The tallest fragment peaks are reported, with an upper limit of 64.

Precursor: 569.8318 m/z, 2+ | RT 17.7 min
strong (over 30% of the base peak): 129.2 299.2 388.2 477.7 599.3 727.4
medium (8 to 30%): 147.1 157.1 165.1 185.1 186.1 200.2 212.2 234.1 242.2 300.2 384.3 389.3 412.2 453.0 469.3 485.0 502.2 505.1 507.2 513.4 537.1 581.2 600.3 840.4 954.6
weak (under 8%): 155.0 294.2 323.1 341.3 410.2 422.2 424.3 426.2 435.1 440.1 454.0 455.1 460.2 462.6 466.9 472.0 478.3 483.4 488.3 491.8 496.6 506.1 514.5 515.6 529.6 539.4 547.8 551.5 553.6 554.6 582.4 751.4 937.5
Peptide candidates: {"LANLKPNPGSK": 0.99}
Mods: none | Chemical formula: C50H87N15O15 | Explained intensity: 60% | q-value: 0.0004 | Source protein: Large ribosomal subunit protein uL15m (MRPL15, Q9P015) | Residues: 24-34 | Taxon: Homo sapiens
Annotation:
mz,ion
147.1,y1
234.1,y2
388.2,y4
502.2,y5
599.3,y6
727.4,y7
840.4,y8
954.6,y9
477.7,y9^2
513.4,y10^2
185.1,b2
299.2,b3
412.2,b4
751.4,b7
129.2,y1-H2O
581.2,y6-H2O
937.5,y9-NH3
157.1,a2
384.3,a4
389.3,y4 M+1
600.3,y6 M+1

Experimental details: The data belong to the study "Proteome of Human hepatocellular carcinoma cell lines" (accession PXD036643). The biological material was derived from Homo sapiens. Cells lysed in T-PER with sonication, FASP trypsin digestion, high-pH reversed-phase tip fractionation into six fractions; nanoLC C18 80-min gradient on Orbitrap Fusion Lumos, DDA with HCD and ion-trap MS2. The sample: run type: fraction series; strain: HCCLM3; material: cultured cells; health: hepatocellular carcinoma; medium: DMEM with 10% fetal bovine serum; extract: whole-cell lysate tryptic peptides, high-pH reversed-phase fractionated; fraction: 5. The protein sample was treated with trypsin for digestion. For these spectra the fragmentation method was HCD. MS2 resolution: low (0.5 m/z tolerance).